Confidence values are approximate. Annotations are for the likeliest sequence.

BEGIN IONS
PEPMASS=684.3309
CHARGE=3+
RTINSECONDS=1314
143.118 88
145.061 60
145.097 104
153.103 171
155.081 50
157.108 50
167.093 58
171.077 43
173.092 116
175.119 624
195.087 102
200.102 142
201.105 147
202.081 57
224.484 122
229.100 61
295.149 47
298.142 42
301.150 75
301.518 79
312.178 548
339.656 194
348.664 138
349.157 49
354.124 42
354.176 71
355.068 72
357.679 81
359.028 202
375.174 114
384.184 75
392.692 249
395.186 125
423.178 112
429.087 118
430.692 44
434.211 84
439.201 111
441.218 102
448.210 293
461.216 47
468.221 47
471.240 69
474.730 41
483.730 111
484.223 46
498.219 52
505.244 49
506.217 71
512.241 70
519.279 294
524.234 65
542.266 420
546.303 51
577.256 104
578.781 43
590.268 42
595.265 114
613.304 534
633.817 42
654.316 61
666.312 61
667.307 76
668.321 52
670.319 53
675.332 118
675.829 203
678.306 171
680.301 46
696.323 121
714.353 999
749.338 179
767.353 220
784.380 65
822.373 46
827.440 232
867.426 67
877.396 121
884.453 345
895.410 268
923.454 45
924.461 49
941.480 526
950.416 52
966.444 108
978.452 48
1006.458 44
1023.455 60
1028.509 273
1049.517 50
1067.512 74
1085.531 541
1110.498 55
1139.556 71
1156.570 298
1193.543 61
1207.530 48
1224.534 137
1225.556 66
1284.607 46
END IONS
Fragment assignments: 175.119 y1 +R, 312.178 y2 +H, 441.218 y3 +E, 542.266 y4 +T, 613.304 y5 +A, 714.353 y6 +T, 357.679 y6^2+, 827.440 y7 +L, 884.453 y8 +G, 941.480 y9 +G, 471.240 y9^2+, 1028.509 y10 +S, 1085.531 y11 +G, 1156.570 y12 +A, 578.781 y12^2+, 1284.607 y13 +Q, 229.100 b2 +PM, 423.178 b4 +GH, 524.234 b5 +T, 595.265 b6 +A, 298.142 b6^2+, 696.323 b7 +T, 348.664 b7^2+, 767.353 b8 +A, 384.184 b8^2+, 895.410 b9 +Q, 448.210 b9^2+, 966.444 b10 +A, 483.730 b10^2+, 1023.455 b11 +G, 512.241 b11^2+, 1110.498 b12 +S, 1224.534 b14 +GG, 157.108 y1-H2O, 295.149 y2-NH3, 867.426 y8-NH3, 923.454 y9-H2O, 924.461 y9-NH3, 1067.512 y11-H2O, 1139.556 y12-NH3, 633.817 y13-H2O^2+, 506.217 b5-H2O, 577.256 b6-H2O, 678.306 b7-H2O, 339.656 b7-H2O^2+, 749.338 b8-H2O, 375.174 b8-H2O^2+, 877.396 b9-H2O, 439.201 b9-H2O^2+, 474.730 b10-H2O^2+, 1006.458 b11-NH3, 1207.530 b14-NH3, 201.105 a2, 395.186 a4, 668.321 a7, 145.061 GS internal, 145.097 TA-CO internal, 155.081 TA-H2O internal, 167.093 GH-CO internal, 173.092 TA internal, 195.087 GH internal, 200.102 AQ internal, 202.081 GSG internal, 301.150 TAQ internal
Putative peptide: PMGHTATAQAGSGGLTATEHR - very strong
Molecular formula: C83H135N29O30S
Theoretical neutral mass: 2049.9650 Da
Bond coverage: 18 of 20
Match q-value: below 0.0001
Neutral mass: 2049.971 Da

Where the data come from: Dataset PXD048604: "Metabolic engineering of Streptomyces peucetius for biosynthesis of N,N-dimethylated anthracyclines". The sample was obtained from Streptomyces peucetius subsp. caesius. The sample was digested using trypsin. Setup: Q Exactive HF, HCD.